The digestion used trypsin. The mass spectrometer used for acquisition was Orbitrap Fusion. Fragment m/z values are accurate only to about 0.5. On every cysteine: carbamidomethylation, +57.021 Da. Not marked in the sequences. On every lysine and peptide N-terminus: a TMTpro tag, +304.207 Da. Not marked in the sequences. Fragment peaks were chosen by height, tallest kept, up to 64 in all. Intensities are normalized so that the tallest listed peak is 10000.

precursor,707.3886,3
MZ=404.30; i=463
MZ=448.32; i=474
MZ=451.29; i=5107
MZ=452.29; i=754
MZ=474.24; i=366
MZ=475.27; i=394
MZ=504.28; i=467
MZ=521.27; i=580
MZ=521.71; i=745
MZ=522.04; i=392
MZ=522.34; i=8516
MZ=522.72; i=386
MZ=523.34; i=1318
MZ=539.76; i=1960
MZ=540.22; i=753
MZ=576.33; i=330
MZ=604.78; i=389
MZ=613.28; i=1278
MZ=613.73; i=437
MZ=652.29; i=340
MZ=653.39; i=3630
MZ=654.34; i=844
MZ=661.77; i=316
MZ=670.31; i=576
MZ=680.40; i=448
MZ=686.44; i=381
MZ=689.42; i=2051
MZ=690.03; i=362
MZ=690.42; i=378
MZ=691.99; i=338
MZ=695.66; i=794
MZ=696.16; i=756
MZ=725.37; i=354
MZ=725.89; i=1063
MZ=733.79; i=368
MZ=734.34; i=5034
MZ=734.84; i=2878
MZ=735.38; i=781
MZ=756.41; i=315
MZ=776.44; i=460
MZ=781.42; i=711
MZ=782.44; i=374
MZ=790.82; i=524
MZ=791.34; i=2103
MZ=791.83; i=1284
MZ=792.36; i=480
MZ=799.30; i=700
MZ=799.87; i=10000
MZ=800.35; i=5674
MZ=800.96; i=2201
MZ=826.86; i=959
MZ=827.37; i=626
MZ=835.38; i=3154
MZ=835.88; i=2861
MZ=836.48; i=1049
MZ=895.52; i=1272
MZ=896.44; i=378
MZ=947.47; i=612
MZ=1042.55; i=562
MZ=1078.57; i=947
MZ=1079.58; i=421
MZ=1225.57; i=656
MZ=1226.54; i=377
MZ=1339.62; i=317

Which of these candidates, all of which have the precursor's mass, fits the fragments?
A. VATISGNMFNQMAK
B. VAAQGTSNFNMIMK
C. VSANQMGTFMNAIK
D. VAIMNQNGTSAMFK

Answer: A
How many b and y ions match? 17 for A, 5 for B, 2 for C and 5 for D.

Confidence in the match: near certain
Assigned peaks: y1+ = 451.29 | y2+ = 522.34 | y3+ = 653.39 | y4+ = 781.42 | y5+ = 895.52 | y5++ = 448.32 | y6+ = 1042.55 | b1+ = 404.30 | b2+ = 475.27 | b3+ = 576.33 | b4+ = 689.42 | b5+ = 776.44 | b7+ = 947.47 | b7++ = 474.24 | b8+ = 1078.57 | b8++ = 539.76 | b9+ = 1225.57 | b9++ = 613.28 | b10+ = 1339.62 | b10++ = 670.31 | b11++ = 734.34 | b12++ = 799.87 | b13++ = 835.38 | y2-H2O+ = 504.28 | b11-H2O++ = 725.37 | b12-H2O++ or b12-NH3++ = 791.34 | b13-H2O++ or b13-NH3++ = 826.86 | y1+ iso1 = 452.29 | y3+ iso1 = 654.34 | y4+ iso1 = 782.44 | y5+ iso1 = 896.44 | b8+ iso1 = 1079.58 | b9+ iso1 = 1226.54